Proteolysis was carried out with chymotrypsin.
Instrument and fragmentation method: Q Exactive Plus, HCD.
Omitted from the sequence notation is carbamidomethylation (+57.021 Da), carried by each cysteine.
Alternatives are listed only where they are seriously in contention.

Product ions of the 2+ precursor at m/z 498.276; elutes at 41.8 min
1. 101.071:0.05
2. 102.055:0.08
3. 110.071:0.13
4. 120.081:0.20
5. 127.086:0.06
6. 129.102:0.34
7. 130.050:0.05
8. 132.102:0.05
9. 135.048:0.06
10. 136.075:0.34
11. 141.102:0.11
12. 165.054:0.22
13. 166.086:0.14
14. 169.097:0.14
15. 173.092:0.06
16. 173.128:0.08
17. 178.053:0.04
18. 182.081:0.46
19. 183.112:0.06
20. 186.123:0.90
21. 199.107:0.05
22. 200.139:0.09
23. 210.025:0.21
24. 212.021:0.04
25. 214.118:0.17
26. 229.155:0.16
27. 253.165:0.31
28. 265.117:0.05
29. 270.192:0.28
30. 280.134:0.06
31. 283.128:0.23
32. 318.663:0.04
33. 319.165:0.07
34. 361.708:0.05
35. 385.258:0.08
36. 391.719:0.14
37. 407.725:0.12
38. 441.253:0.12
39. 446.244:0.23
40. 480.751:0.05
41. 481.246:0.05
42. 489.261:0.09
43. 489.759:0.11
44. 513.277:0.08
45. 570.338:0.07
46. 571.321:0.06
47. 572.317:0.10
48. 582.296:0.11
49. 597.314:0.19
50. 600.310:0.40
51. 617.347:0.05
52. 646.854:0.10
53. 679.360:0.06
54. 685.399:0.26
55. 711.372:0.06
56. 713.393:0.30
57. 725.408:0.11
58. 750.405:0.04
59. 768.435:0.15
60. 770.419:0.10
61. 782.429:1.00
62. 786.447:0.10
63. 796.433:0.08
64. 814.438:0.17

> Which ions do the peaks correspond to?
- 166.09: y1 +F
- 597.31: y5
- 725.41: y6 +K
- 782.43: y7 +G
- 391.72: y7²⁺
- 441.25: y8²⁺ +V
- 214.12: b2 +NV
- 186.12: a2
- 489.76: precursor-NH3²⁺
- 120.08: imm. F

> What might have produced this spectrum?
NVGKARGFF
Probability: 99%

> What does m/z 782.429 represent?
m/z 782.429 is identified as y7, representing the last 7 residues (GKARGFF), charge 1+.

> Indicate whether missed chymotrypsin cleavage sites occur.
The chain stayed uncut after F8, which makes 1.

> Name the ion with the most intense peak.
It is y7 at m/z 782.429: the last 7 residues (GKARGFF), charge 1+.